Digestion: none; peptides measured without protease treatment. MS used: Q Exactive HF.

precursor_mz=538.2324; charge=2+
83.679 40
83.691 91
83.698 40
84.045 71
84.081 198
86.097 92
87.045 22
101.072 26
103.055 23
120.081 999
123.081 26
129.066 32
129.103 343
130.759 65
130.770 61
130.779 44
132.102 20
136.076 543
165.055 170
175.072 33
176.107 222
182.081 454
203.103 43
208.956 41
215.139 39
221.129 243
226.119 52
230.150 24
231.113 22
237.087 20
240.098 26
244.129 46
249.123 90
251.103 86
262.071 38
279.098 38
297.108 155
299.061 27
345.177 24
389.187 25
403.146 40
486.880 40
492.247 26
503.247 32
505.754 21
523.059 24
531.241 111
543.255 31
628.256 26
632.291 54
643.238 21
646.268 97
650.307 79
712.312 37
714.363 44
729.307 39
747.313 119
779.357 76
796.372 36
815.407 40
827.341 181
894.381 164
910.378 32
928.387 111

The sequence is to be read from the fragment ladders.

For the precursor at m/z 538.2324 in charge state 2+, the neutral mass is 1074.450 Da.

y series | from C-terminus | start H2O + H+ (19.018):
y1 182.081: +163.063 = Y
y2 297.108: +115.027 = D
y ion 712.312: +415.204 = residues left unassigned
y ion 827.341: +115.029 = D
y ion 928.387: +101.046 = T
Intact peptide (MH+) less the final y ion: 147.07 = F

For the b series, read from the N-terminus and start from a proton (1.007):
b2 249.123: +248.116 = maybe F + T; order not shown
b4 492.247: +243.124 = maybe D + K, or R + S; order not shown
b6 650.307: +158.060 = maybe A + S, or G + T; order not shown
b7 779.357: +129.050 = E
b8 894.381: +115.024 = D
Mass difference, last b ion to MH+ minus H2O: 163.07 = Y

From b 492.247, y 712.312 and the neutral mass: 128.09 = K

Combined: FTDK[gap 158.060]EDY. These steps give only the mass of each gap.

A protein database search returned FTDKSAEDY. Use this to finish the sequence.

158.060: SA, 158.069 by calculation
Its calculated mass is 1074.451 Da, and the precursor gives 1074.450.

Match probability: 0.99
Peak assignments:
182.081  y_1
297.108  y_2
712.312  y_6
827.341  y_7
928.387  y_8
249.123  b_2
492.247  b_4
650.307  b_6
779.357  b_7
894.381  b_8
279.098  y_2-H2O
910.378  y_8-H2O
231.113  b_2-H2O
221.129  a_2
244.129  DK internal
345.177  TDK internal
403.146  SAED internal
84.045  Imm-E-H2O
84.081  Imm-K-NH3
120.081  Imm-F
136.076  Imm-Y